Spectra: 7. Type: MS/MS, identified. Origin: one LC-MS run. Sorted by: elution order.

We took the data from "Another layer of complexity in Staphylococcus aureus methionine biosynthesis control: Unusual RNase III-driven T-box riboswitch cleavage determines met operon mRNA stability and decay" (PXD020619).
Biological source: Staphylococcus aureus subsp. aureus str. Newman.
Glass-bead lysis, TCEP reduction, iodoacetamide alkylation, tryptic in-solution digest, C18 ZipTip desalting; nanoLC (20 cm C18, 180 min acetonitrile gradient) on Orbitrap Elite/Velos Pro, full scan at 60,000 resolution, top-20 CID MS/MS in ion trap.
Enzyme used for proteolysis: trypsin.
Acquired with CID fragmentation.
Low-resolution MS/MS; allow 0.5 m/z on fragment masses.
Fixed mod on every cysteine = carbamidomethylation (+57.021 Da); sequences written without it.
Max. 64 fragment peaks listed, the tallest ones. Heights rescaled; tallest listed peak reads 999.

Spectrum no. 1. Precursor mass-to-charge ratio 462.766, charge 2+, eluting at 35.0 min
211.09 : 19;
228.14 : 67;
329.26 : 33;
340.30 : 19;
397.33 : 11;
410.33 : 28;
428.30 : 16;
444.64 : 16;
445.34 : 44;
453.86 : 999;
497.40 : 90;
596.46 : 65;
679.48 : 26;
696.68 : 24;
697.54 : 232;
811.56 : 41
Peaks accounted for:
228.14 b2
329.26 b3
410.33 b4-H2O
428.30 b4
453.86 precursor-H2O++
497.40 y5
596.46 y6
679.48 y7-H2O
697.54 y7
811.56 y8
ID: INTVGDAVK(+8.01)
Match probability: 99%
Elemental formula: C33[13C]6H69N9[15N]2O14
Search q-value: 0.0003

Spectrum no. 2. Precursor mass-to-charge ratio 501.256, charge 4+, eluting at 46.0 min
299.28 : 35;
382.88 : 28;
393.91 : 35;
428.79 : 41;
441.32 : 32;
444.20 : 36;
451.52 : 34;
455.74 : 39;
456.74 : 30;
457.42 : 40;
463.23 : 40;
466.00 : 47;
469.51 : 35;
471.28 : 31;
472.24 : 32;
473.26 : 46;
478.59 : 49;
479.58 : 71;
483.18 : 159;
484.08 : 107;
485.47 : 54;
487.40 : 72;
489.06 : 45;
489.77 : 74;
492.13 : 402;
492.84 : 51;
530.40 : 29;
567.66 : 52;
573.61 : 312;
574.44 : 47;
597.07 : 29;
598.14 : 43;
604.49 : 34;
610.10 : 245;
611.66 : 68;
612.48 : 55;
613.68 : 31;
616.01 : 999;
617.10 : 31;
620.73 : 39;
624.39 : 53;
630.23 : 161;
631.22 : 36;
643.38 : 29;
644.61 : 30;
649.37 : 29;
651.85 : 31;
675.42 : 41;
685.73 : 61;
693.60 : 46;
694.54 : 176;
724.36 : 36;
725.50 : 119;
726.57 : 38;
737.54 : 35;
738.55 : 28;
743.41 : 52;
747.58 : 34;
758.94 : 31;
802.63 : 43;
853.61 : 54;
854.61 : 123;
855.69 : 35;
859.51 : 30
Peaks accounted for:
610.10 y17-H2O+++
616.01 y17+++
630.23 b13++ or y11++
694.54 y12++
725.50 y6-H2O or b8-H2O
ID: GVGANSEQLSAMNHDSLK(+8.01)K(+8.01)
Match probability: 99%
Elemental formula: C69[13C]12H136N22[15N]4O30S
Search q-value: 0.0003

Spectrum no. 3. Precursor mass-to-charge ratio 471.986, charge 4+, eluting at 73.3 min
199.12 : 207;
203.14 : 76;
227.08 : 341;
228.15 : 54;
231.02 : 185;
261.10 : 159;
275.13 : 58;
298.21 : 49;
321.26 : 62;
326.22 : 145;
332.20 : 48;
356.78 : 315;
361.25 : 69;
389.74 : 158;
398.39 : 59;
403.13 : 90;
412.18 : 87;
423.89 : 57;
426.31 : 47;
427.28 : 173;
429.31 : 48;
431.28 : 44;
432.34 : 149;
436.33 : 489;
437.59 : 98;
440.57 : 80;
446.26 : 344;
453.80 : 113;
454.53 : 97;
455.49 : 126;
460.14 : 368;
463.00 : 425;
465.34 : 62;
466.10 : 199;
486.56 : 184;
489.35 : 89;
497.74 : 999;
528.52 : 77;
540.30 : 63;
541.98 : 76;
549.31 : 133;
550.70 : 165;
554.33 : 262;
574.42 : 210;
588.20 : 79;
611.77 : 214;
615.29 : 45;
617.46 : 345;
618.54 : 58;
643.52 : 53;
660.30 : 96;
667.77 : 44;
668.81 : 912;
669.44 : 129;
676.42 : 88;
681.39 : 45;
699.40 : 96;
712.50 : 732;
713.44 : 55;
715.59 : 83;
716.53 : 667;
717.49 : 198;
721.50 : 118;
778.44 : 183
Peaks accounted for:
275.13 b5++
361.25 y3-H2O
389.74 b7++
436.33 b4
446.26 b8++
497.74 y9++
549.31 b5
554.33 y10++
611.77 y11++
617.46 b11++
668.81 y12++
778.44 b7
ID: AHNIINDINDIDGTGHR(+10.01)
Match probability: 90%
Elemental formula: C71[13C]6H123N23[15N]4O28
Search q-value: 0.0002

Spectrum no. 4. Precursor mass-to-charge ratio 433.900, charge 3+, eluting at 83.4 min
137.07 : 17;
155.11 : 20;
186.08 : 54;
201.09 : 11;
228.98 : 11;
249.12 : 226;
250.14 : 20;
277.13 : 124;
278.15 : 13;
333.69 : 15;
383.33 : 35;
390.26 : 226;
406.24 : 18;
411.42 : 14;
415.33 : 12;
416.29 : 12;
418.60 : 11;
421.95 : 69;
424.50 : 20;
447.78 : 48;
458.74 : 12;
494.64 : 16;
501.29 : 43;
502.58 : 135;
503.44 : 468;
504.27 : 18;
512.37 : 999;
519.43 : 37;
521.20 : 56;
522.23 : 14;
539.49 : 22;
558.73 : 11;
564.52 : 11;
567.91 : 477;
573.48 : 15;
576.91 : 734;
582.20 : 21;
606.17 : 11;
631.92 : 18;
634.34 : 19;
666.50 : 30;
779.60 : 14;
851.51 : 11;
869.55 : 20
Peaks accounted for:
155.11 y1
249.12 a2
277.13 b2
383.33 y3
390.26 y6++
447.78 y7++
503.44 y8-H2O++
512.37 y8++
519.43 y4
521.20 b4
522.23 b4 M+1
567.91 y9-H2O++
576.91 y9++
634.34 b5
666.50 y5
779.60 y6
ID: FEEDLFK(+8.01)VEK(+8.01)
Match probability: 99%
Elemental formula: C48[13C]12H90N8[15N]4O19
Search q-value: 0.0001

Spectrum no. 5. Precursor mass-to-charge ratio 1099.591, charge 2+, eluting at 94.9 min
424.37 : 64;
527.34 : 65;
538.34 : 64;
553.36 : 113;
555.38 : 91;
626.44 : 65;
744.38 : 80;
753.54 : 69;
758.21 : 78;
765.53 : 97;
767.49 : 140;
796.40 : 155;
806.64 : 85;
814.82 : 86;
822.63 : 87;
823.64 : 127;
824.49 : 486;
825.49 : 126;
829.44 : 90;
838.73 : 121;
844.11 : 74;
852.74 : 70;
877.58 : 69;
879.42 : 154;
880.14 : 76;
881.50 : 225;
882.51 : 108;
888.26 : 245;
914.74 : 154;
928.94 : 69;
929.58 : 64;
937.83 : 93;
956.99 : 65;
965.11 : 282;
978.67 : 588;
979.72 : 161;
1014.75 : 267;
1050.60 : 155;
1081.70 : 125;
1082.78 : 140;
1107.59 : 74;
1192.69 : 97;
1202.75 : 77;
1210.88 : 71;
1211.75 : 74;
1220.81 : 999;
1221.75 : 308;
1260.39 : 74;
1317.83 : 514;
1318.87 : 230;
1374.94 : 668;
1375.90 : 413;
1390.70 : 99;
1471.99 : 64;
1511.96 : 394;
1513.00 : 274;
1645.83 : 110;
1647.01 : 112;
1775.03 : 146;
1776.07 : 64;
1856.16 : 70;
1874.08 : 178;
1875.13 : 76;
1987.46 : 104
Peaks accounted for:
424.37 y4
538.34 b6-H2O
553.36 y5
767.49 y7
806.64 b8-H2O
823.64 b16++
824.49 b8
825.49 b8 M+1
881.50 b9
882.51 b9 M+1
888.26 b17++
914.74 y17++
937.83 b18++
965.11 y18++
978.67 y9
979.72 y9 M+1
1014.75 y19++
1107.59 b11
1192.69 a12
1220.81 y11
1221.75 y11 M+1
1317.83 y12
1318.87 y12 M+1
1374.94 y13
1375.90 y13 M+1
1511.96 y14
1513.00 y14 M+1
1645.83 b16
1647.01 b16 M+1
1775.03 b17
1776.07 b17 M+1
1856.16 b18-H2O
1874.08 b18
1875.13 b18 M+1
ID: VAVTGQMHGPELPNTIEVLGK(+8.01)
Match probability: 99%
Elemental formula: C90[13C]6H160N24[15N]2O30S
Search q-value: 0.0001

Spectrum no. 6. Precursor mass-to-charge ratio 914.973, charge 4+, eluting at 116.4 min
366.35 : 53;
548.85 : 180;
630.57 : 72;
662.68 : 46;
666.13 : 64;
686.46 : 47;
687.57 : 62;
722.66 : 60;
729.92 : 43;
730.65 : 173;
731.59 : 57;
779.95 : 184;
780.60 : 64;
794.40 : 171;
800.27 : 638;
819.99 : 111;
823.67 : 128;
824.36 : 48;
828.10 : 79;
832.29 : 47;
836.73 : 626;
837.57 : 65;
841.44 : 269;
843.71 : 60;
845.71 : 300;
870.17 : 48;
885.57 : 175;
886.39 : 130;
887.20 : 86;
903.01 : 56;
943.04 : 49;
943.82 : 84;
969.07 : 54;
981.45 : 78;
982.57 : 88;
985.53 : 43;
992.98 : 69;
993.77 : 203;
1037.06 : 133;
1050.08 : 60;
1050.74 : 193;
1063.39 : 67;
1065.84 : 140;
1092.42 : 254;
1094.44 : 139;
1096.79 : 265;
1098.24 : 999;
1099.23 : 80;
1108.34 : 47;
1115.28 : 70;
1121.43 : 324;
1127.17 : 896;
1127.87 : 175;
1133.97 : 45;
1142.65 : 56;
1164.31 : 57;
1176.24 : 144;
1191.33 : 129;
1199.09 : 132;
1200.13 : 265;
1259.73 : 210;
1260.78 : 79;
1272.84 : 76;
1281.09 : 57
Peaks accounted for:
366.35 b3
666.13 y12++
722.66 y13++
730.65 y6
731.59 y6 M+1
800.27 y22+++
836.73 b16++ or y15++
843.71 y7
993.77 b19++ or y18++
1050.08 b20++
1065.84 y30+++
1094.44 y20++
1096.79 y10
1098.24 y31+++
1127.17 y32+++
1164.31 b22++
1176.24 y33+++
1259.73 b12 or y11
ID: MFSPSPAHFGAEPNSNTNVIDLAYPGVLPVVNK(+8.01)R(+10.01)
Match probability: 99%
Elemental formula: C152[13C]12H252N38[15N]6O48S
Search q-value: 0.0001

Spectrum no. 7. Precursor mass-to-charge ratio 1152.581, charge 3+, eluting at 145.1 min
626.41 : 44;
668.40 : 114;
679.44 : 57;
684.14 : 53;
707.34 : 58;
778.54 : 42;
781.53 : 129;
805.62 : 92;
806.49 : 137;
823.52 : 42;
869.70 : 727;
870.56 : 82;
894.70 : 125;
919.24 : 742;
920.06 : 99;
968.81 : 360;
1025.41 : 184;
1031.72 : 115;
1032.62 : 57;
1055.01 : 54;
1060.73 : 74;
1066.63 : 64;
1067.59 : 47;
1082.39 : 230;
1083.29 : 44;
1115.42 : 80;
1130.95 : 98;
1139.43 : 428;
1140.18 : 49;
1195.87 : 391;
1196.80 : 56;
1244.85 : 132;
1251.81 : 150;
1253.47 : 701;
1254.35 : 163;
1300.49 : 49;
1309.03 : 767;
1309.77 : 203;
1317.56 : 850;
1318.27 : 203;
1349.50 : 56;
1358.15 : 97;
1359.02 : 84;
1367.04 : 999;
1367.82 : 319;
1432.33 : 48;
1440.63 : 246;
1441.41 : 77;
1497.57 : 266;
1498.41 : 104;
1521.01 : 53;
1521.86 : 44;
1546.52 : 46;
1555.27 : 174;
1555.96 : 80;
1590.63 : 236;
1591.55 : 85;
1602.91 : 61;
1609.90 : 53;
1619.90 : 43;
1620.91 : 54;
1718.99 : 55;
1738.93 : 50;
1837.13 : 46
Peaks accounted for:
626.41 y11++
668.40 y6
707.34 b6-NH3
781.53 y7
805.62 y14++ or b7-H2O
806.49 b7-NH3
823.52 b7
869.70 y16++
894.70 y8
919.24 y17++
968.81 y18++
1025.41 y19++
1031.72 y9
1032.62 y9 M+1
1060.73 y29+++
1066.63 b9
1067.59 b9 M+1
1082.39 y20++
1139.43 y21++
1195.87 y22++
1251.81 y11
1253.47 y23++
1317.56 y24++
1367.04 y25++
1440.63 y26++
1497.57 y27++
1590.63 y29++
1602.91 b14-NH3
1609.90 y14
1619.90 b14
1718.99 b15
1837.13 y17
ID: IYADNFVQDLNNLVVGANEDGYHLINVNVGR(+10.01)
Match probability: 99%
Elemental formula: C146[13C]6H233N39[15N]4O49
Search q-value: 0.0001